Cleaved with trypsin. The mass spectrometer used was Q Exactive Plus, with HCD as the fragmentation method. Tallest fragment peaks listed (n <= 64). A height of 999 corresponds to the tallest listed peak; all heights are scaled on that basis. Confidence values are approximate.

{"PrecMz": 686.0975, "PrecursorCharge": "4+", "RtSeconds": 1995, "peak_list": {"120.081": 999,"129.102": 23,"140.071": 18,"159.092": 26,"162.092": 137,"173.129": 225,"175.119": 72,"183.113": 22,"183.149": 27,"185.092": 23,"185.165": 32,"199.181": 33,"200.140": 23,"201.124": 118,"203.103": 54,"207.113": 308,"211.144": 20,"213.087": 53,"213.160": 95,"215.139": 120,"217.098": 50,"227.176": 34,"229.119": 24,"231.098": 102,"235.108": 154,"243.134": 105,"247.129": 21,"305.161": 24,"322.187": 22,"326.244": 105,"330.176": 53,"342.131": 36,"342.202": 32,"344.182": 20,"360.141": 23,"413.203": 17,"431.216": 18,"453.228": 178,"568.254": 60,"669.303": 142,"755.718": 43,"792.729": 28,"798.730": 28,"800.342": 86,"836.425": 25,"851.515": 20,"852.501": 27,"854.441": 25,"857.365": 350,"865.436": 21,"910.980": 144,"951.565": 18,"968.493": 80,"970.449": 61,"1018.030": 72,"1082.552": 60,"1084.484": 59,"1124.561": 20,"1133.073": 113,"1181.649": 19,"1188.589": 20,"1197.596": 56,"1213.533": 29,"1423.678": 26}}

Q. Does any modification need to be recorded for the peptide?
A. The answer is no.

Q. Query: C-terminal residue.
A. R (arginine).

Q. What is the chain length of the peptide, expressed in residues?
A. It has 23 residues.

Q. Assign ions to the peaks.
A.
120.081,F immonium
173.129,SL-CO internal
175.119,y1
183.113,SL-H2O internal
183.149,PL-CO internal
201.124,SL internal
203.103,ET-CO internal
207.113,a2
211.144,PL internal
213.087,ET-H2O internal
215.139,LE-CO internal
217.098,b2-H2O
229.119,EV internal
231.098,ET internal
235.108,b2
243.134,LE internal
305.161,y2-NH3
322.187,y2
342.131,ETE-H2O internal
344.182,LET internal
360.141,ETE internal
431.216,SLET internal
453.228,y3
568.254,y4
669.303,y5
755.718,y19^3
798.730,y20^3
800.342,y6
836.425,y21^3
854.441,y14^2
857.365,y7
865.436,y22^3
910.980,y15^2
968.493,y16^2
970.449,y8
1018.030,y17^2
1082.552,y18^2
1084.484,y9
1124.561,y19-NH3^2
1133.073,y19^2
1188.589,y20-H2O^2
1197.596,y20^2
1213.533,y10
1423.678,y12

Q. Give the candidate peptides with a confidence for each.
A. FSLETEVDLRKPLENLGMTDMFR
Estimated confidence: 99%

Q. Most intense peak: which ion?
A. Identity of m/z 120.081: F immonium - the immonium ion of phenylalanine.